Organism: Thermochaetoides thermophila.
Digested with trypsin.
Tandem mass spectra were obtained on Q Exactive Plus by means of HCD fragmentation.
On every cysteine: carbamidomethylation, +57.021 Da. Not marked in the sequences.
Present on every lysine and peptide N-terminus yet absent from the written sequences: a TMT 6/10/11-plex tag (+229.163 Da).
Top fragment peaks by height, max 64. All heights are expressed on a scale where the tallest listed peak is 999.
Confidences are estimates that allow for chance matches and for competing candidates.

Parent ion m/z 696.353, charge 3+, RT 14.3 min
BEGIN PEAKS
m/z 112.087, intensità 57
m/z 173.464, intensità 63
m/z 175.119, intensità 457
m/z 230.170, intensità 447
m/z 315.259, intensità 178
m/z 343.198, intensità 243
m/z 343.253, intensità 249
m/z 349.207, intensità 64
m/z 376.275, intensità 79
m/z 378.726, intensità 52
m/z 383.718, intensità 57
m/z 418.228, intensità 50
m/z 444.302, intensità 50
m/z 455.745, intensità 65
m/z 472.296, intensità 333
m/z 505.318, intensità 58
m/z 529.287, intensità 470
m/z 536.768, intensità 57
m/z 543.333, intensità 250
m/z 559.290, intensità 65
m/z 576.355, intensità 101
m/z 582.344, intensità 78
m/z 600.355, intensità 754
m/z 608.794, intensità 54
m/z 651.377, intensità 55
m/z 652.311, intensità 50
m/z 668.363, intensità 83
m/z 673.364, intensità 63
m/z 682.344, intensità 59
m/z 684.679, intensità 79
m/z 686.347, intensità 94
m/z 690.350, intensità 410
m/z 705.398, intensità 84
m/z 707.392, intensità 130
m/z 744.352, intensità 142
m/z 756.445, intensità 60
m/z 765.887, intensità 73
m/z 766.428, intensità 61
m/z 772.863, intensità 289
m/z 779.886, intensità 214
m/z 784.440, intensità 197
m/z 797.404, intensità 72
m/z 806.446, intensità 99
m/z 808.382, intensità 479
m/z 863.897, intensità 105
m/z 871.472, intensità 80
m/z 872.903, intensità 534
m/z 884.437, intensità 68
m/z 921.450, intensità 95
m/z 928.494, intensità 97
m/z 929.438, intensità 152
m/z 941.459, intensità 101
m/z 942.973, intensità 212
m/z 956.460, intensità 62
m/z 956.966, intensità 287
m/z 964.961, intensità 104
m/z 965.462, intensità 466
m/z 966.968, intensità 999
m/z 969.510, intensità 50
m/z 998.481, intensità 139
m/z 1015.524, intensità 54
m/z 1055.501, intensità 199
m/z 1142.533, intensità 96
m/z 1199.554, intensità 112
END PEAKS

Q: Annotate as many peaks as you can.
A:
y1+	175.119
y4+	529.287
y5++	343.198
y10++	536.768
y12++	608.794
y13++	652.311
y15++	744.352
y16++	772.863
y17++	808.382
y18++	872.903
b1+	343.253
b2+	472.296
b3+	543.333
b4+	600.355
b6+	784.440
b7+	871.472
b8+	928.494
b9+	1015.524
b15++	779.886
b17++	921.450
b18++	956.966
y5-NH3+	668.363
y6-NH3+	797.404
y7-NH3+	884.437
y8-NH3+	941.459
y9-NH3+	998.481
y10-NH3+	1055.501
y11-NH3+	1142.533
y12-NH3+	1199.554
y18-H2O++	863.897
b4-H2O+	582.344
b6-H2O+	766.428
a1+	315.259
a2+	444.302
a6+	756.445
p-H2O+++	690.350
immonium R-NH3	112.087
whole tag	230.170

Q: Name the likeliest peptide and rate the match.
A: IEAGPSSGSGGGSERPWAR
Estimated confidence: 99%